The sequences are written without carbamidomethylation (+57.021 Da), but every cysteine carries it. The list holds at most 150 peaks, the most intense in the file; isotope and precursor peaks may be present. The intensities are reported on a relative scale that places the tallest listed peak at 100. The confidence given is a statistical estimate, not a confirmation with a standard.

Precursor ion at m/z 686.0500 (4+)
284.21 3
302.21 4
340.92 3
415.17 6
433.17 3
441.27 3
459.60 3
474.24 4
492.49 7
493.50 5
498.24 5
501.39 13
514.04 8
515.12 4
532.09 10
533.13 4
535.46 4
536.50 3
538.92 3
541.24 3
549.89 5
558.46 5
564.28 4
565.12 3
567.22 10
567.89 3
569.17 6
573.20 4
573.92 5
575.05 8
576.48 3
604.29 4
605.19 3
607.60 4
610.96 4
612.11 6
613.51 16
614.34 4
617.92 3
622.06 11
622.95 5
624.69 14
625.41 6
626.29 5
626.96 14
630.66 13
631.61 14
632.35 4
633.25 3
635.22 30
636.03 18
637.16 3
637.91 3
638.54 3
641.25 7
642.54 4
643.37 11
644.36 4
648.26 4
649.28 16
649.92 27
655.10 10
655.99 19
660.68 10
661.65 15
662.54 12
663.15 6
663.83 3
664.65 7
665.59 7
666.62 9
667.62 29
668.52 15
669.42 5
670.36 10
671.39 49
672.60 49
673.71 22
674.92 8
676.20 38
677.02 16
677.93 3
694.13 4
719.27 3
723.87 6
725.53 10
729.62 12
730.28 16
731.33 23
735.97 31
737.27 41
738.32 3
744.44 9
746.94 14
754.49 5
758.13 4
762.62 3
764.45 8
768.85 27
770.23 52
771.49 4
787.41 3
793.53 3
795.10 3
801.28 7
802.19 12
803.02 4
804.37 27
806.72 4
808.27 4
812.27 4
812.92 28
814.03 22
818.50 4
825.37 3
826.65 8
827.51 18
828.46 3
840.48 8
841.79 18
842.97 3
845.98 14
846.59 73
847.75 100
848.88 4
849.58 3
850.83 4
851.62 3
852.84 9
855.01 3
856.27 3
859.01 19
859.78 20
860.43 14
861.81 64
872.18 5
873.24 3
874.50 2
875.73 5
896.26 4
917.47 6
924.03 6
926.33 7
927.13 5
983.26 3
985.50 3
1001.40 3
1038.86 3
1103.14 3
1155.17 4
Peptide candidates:
1. AAGAAGGGGGEGGGGGGGAANPAGGDSAVAGDEER (0.60)
Neutral mass: 2740.171 Da
Annotation: 847.75 b25 2+, 846.59 y8, 676.20 y6, 677.02 y6 isotope, 649.28 b20 2+, 433.17 y3

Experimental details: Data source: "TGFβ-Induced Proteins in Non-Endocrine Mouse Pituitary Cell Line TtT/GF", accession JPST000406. Organism of origin: Mus musculus. The study asks which proteins are induced by TGFβ in the mouse pituitary cell line TtT/GF, which has folliculostellate and pericyte-like properties. SILAC was used: vehicle-treated cells in light medium were mixed with heavy-labelled cells treated with TGFβ or with the TGFβ receptor I inhibitor SB431542, in three experiments, with fractionated samples measured twice. Recorded for this sample: strain: TtT/GF; material: cultured cells; silac mix: vehicle (light) and SB431542 TGFβ receptor I inhibitor (heavy); fraction: fraction 17. The digesting enzyme was trypsin. Mass spectrometer: LTQ Orbitrap. Expect fragment mass errors of up to 0.5 m/z.